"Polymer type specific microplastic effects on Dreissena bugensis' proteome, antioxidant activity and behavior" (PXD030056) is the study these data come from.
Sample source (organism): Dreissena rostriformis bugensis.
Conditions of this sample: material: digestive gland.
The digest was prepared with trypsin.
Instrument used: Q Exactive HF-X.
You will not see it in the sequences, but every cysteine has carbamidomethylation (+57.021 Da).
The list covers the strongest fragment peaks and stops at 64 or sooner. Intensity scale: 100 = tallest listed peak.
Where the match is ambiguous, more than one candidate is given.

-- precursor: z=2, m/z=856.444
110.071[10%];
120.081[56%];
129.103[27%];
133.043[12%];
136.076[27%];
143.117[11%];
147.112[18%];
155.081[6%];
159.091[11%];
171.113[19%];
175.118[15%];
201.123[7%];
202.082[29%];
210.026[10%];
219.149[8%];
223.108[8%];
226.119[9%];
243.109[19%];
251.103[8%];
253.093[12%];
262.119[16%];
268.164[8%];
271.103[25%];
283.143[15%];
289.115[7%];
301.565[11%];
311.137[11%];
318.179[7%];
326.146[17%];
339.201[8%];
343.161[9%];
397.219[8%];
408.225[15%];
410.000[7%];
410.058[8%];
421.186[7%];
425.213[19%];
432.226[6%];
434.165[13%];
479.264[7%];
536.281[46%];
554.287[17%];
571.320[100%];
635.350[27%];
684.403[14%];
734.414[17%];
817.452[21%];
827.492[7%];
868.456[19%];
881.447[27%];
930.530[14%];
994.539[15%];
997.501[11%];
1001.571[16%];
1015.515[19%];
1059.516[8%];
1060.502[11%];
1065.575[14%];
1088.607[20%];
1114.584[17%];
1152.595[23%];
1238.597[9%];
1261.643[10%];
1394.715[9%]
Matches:
  VAFNQSAIM(ox)VVGAGGFK | 0.99
Mods: oxidation on M9
Molecular formula: C77H122N20O22S
Calculated monoisotopic mass: 1710.8763 Da
Backbone bonds with an ion: 13 of 16
From protein: Peroxisomal multifunctional enzyme type 2 (DPMN_113046, A0A9D4KHP8)
Protein positions: 465-481
Marked peaks:
- F immonium, 120.081
- y1-H2O, 129.103
- a2, 143.117
- y1, 147.112
- b2, 171.113
- int(GAGG), 243.109
- int(GGF), 262.119
- b3, 318.179
- y4, 408.225
- b4, 432.226
- y5, 479.264
- y6, 536.281
- y7, 635.350
- y8, 734.414
- y9-CH4SO, 817.452
- y9, 881.447
- y10, 994.539
- y11-CH4SO, 1001.571
- b10-H2O, 1059.516
- b10-NH3, 1060.502
- y11, 1065.575
- y12-CH4SO, 1088.607
- y12, 1152.595
- y14, 1394.715